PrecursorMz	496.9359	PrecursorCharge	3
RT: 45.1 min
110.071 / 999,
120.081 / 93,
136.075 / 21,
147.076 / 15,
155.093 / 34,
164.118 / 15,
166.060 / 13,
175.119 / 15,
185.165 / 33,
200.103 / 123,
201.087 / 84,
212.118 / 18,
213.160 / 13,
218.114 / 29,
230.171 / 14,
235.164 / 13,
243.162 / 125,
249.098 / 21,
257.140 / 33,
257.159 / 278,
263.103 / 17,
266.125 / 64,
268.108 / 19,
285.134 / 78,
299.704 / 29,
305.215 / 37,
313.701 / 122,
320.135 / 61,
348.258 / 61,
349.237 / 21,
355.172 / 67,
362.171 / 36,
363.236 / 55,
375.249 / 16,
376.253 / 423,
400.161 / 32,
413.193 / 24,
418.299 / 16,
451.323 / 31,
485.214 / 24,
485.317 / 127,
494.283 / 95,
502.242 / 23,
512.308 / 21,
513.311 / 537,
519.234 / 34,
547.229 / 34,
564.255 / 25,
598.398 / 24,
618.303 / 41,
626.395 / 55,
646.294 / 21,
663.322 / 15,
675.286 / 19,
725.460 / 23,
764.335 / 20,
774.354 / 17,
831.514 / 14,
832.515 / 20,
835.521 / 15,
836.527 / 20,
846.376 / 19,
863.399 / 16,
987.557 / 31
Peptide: (tmtpro)-AHIVFDFHQA 70%; or (tmtpro)-AHLVFDFHQA 30%
Precursor neutral mass: 1487.786 Da
Peak identities (first sequence): immonium H = 110.071 | immonium F = 120.081 | internal IV-CO = 185.165 | y2-H2O = 200.103 | y2-NH3 = 201.087 | internal IV = 213.160 | y2 = 218.114 | internal FH-CO = 257.140 | b2 2+ = 257.159 | internal FD = 263.103 | internal HQ = 266.125 | internal FH = 285.134 | whole tag = 305.215 | b3 2+ = 313.701 | a1 = 348.258 | y3 = 355.172 | internal VFD = 362.171 | b4 2+ = 363.236 | b1 = 376.253 | internal DFH = 400.161 | internal FHQ = 413.193 | y4-NH3 = 485.214 | a2 = 485.317 | b6 2+ = 494.283 | y4 = 502.242 | b2 = 513.311 | internal FDFH = 547.229 | a3 = 598.398 | b3 = 626.395 | b4 = 725.460 | y6 = 764.335 | y7-NH3 = 846.376 | y7 = 863.399 | b6 = 987.557

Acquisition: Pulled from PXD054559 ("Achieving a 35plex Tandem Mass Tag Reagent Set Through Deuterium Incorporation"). Sampled organism(s): Homo sapiens. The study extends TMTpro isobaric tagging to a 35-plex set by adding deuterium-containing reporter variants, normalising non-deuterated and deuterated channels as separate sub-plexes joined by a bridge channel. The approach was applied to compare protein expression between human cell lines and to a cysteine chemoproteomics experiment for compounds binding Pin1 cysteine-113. Sample details: material: cells. Proteolysis was carried out with trypsin. Fragmentation = HCD.